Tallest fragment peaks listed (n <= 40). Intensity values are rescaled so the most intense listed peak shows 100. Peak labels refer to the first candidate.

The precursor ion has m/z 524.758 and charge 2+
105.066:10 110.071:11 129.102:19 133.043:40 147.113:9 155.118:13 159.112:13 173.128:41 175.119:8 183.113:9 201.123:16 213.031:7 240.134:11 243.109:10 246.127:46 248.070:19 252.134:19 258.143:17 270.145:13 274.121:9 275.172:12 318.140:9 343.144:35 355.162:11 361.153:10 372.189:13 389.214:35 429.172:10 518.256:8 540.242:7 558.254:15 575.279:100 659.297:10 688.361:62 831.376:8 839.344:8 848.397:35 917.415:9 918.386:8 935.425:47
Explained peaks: 147.113 y1+ | 275.172 y2+ | 389.214 y3+ | 518.256 y4+ | 575.279 y5+ | 688.361 y6+ | 848.397 y7+ | 935.425 y8+ | 201.123 b2+ | 361.153 b3+ | 129.102 y1-H2O+ | 258.143 y2-NH3+ | 372.189 y3-NH3+ | 558.254 y5-NH3+ | 917.415 y8-H2O+ | 183.113 b2-H2O+ | 343.144 b3-H2O+ | 173.128 a2+ | 243.109 internal NQ | 246.127 internal C(+57.02)L-CO | 248.070 internal SC(+57.02) | 274.121 internal C(+57.02)L | 429.172 internal GENQ | 133.043 immonium C(cam)
Possible sequences:
- LSC(+57.02)LGENQK - very strong
PTMs: carbamidomethylation on C3 | Elemental formula: C42H73N13O16S | Explained intensity: 79% | Bonds covered: 8 of 8 | Neutral mass: 1047.501 Da | Residues whose order the peaks leave open: none

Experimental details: Experimental condition: run type: standard. The experiment used HCD for fragmentation. The peptides are synthetic standards.